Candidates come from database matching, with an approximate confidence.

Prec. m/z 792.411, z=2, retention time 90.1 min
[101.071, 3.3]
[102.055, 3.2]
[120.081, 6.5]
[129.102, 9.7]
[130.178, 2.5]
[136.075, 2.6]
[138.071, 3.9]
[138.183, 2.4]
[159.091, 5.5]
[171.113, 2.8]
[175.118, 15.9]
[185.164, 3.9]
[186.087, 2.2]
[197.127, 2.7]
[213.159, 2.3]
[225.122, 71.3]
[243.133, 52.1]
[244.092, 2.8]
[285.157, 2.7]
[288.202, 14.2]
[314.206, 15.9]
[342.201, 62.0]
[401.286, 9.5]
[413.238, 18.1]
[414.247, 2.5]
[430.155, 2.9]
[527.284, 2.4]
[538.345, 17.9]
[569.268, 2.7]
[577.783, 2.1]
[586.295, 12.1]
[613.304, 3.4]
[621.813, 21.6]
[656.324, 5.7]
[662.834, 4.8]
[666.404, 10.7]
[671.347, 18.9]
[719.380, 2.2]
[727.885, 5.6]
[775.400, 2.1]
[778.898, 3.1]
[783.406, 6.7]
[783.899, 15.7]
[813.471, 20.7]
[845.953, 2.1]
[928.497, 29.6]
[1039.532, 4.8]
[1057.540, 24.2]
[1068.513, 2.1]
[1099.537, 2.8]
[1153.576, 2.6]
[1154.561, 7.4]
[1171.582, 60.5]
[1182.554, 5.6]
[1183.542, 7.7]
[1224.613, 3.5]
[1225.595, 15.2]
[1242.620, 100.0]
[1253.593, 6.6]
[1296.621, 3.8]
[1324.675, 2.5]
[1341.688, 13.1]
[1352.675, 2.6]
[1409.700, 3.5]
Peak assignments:
175.118	y1 +R
288.202	y2 +L
401.286	y3 +I
538.345	y4 +H
666.404	y5 +Q
813.471	y6 +F
928.497	y7 +D
1057.540	y8 +E
1171.582	y9 +N
586.295	y9²⁺
1242.620	y10 +A
621.813	y10²⁺
1341.688	y11 +V
671.347	y11²⁺
727.885	y12²⁺ +L
243.133	b2 +[Acetyl]-SL
342.201	b3 +V
413.238	b4 +A
527.284	b5 +N
656.324	b6 +E
1183.542	b10
1296.621	b11 +I
1409.700	b12 +L
1039.532	y8-H2O
1153.576	y9-H2O
1154.561	y9-NH3
577.783	y9-NH3²⁺
1224.613	y10-H2O
1225.595	y10-NH3
613.304	y10-NH3²⁺
662.834	y11-NH3²⁺
719.380	y12-NH3²⁺
225.122	b2-H2O
102.055	a1
314.206	a3
783.406	prec-H2O²⁺
783.899	prec-NH3²⁺
171.113	VA internal
185.164	LV-CO internal
186.087	AN internal
213.159	LV internal
244.092	NE internal
285.157	VAN internal
430.155	ANED internal
101.071	imm Q
120.081	imm F
Proposed sequence: [Acetyl]-SLVANEDFQHILR
Probability correct: 99%
Could also be: none
Modifications: acetylation on the N-terminus; Explained intensity: 92%; Bond coverage: 12 of 12; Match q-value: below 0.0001; Neutral mass: 1582.807 Da

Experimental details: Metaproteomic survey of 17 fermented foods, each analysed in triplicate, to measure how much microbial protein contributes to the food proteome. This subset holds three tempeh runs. The protease used was trypsin. The mass spectrometer used was Orbitrap Exploris 480, with HCD as the fragmentation method.